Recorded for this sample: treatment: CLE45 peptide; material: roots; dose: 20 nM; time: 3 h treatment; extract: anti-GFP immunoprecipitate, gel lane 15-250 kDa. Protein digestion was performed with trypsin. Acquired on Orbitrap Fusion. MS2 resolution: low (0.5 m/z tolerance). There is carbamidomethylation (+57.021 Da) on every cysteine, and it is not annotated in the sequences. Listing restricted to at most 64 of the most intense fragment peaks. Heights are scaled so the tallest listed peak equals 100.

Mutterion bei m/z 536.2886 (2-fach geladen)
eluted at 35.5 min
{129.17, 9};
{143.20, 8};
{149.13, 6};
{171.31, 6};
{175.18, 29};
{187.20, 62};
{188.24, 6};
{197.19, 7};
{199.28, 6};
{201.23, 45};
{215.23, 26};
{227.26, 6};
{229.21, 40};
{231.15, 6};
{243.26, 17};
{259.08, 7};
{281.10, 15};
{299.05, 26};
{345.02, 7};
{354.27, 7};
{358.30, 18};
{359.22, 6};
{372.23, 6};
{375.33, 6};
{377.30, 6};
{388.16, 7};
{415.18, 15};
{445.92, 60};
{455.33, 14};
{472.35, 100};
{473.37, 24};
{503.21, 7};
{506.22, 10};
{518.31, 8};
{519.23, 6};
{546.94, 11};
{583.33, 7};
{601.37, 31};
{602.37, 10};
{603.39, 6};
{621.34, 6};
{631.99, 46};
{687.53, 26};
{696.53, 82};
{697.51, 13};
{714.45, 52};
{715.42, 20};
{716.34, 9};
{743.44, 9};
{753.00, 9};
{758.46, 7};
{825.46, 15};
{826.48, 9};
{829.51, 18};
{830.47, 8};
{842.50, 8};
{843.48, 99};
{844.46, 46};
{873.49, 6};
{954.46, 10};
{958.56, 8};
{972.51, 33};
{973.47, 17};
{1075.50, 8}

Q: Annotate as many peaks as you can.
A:
- y1, 175.18
- a2, 201.23
- b2, 229.21
- b3 or y3-NH3, 358.30
- y3, 375.33
- y4-NH3, 455.33
- y4, 472.35
- y4 iso1, 473.37
- y5, 601.37
- y5 iso1, 602.37
- y6, 714.45
- y6 iso1, 715.42
- y7-H2O, 825.46
- y7, 843.48
- y7 iso1, 844.46
- y8-H2O, 954.46
- y8, 972.51
- y8 iso1, 973.47

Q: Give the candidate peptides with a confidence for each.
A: VEELEPSIR (prob. 99%)

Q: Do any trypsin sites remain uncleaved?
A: No, none.

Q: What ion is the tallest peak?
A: The peak at m/z 472.35 is the ion y4, which here means the last 4 residues (PSIR), charge 1+.

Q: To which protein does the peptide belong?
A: Signal recognition particle subunit SRP68 (At5g61970, A0A654GEA1), residues 207 to 215 (not unique: other genes encoding it, 1).